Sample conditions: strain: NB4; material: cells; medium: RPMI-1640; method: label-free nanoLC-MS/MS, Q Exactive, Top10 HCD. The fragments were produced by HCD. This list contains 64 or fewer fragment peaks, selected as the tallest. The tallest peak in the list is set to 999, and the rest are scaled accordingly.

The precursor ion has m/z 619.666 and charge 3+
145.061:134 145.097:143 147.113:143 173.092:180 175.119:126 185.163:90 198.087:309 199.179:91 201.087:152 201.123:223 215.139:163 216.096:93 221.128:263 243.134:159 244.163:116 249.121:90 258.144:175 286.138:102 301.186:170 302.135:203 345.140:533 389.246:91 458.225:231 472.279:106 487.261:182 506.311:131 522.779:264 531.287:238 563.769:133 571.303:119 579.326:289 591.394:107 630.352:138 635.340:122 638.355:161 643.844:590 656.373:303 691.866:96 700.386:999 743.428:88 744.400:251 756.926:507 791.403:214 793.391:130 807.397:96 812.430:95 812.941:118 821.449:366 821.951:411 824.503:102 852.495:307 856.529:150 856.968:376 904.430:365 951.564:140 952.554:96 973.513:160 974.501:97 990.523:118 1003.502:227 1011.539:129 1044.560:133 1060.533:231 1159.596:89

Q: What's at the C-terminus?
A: Lysine, K.

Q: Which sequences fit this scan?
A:
1) [Carbamyl]-TAEILELAGNAARDNKK, confident

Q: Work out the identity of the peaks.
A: 145.061 (b1), 147.113 (y1), 173.092 (int. AE-CO), 198.087 (b2-H2O), 201.087 (int. AE), 215.139 (int. EI-CO), 216.096 (b2), 243.134 (int. EI), 345.140 (b3), 389.246 (y3), 458.225 (b4), 487.261 (y9 2+), 522.779 (y10 2+), 571.303 (b5), 579.326 (y11 2+), 643.844 (y12 2+), 691.866 (y13-NH3 2+), 700.386 (y13 2+), 756.926 (y14 2+), 812.941 (y15-NH3 2+), 821.449 (y15 2+), 821.951 (y15 2+ iso1), 856.968 (y16 2+), 973.513 (y9), 1044.560 (y10)

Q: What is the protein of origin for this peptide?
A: Histone H2A type 1-B/E (H2AC4, P04908), residues 60 to 76; number of other genes with the same peptide: 12.